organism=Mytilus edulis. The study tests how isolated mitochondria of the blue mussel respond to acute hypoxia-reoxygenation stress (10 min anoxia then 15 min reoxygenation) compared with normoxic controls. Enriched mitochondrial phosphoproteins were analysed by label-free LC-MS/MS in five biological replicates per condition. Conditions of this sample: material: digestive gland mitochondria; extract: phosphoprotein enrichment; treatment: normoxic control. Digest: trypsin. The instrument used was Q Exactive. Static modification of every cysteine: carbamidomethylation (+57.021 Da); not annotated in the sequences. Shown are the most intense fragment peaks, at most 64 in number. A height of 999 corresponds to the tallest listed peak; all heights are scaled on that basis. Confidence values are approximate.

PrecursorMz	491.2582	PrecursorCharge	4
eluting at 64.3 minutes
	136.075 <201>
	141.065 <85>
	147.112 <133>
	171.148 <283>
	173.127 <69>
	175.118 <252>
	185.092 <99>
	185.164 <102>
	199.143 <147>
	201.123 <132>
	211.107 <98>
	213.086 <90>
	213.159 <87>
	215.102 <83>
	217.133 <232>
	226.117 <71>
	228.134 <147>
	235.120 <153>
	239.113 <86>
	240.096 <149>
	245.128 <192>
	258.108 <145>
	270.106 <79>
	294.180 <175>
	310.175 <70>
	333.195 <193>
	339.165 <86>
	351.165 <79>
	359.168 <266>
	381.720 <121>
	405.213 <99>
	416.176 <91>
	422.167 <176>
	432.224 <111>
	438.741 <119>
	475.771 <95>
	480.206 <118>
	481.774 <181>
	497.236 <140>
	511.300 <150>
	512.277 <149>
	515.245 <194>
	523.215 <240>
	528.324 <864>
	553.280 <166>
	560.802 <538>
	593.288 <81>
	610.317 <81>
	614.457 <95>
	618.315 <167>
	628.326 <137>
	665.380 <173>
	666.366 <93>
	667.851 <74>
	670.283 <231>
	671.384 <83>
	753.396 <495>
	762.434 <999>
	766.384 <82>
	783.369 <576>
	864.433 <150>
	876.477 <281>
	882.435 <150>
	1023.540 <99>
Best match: GTEQVIVDPFNPHPQKR
Certainty: very high, 99%
Mods: none
Elemental formula: C87H136N26O26
Error: -4.2 ppm
Matched intensity: 59%
Cleavages seen: 12 of 16
Protein match: E3 ubiquitin-protein ligase CBL (MEDL_9530, A0A8S3QJ78)
Position in protein: 209-225
Precursor neutral mass: 1961.004 Da
Order not fixed by the main ion series: G1-Q4, Q15-K16
Interpreted peaks: 141.07 (b2-H2O), 175.12 (y1), 185.09 (int DP-CO), 185.16 (int VI-CO), 213.09 (int DP), 213.16 (int VI), 215.10 (int VD), 217.13 (int PF-CO), 226.12 (int PQ), 228.13 (int QV), 235.12 (int PH), 240.10 (int EQ-H2O), 245.13 (int PF), 258.11 (int EQ), 270.11 (b3-H2O), 333.20 (y5++), 359.17 (int PFN), 381.72 (y6++), 416.18 (b4), 438.74 (y7++), 497.24 (b5-H2O), 511.30 (y4-NH3), 512.28 (y8++), 515.25 (b5), 528.32 (y4), 560.80 (y9++), 610.32 (b6-H2O), 618.32 (y10++), 628.33 (b6), 665.38 (y5), 667.85 (y11++), 762.43 (y6), 766.38 (b14++), 876.48 (y7), 1023.54 (y8)